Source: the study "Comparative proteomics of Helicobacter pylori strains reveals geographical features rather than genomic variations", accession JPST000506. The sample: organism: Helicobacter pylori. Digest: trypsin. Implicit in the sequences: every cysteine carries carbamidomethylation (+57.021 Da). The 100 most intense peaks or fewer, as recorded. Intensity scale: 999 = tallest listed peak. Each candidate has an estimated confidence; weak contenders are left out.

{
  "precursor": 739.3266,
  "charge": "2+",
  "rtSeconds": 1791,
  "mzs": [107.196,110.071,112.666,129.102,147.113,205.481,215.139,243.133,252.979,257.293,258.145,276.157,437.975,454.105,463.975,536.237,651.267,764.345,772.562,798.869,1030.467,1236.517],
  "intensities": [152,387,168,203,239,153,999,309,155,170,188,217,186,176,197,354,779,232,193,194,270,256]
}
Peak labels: 215.14 -> a2, 651.27 -> y5, 536.24 -> y4, 243.13 -> b2, 147.11 -> y1, 764.35 -> y6, 276.16 -> y2, 129.10 -> y1-H2O, 258.15 -> y2-H2O
Matches:
1. IEDNNQLDMEEK	firm
Mass error: -1.1 ppm
Bond coverage: 6 of 11
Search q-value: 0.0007
Precursor neutral mass: 1476.639 Da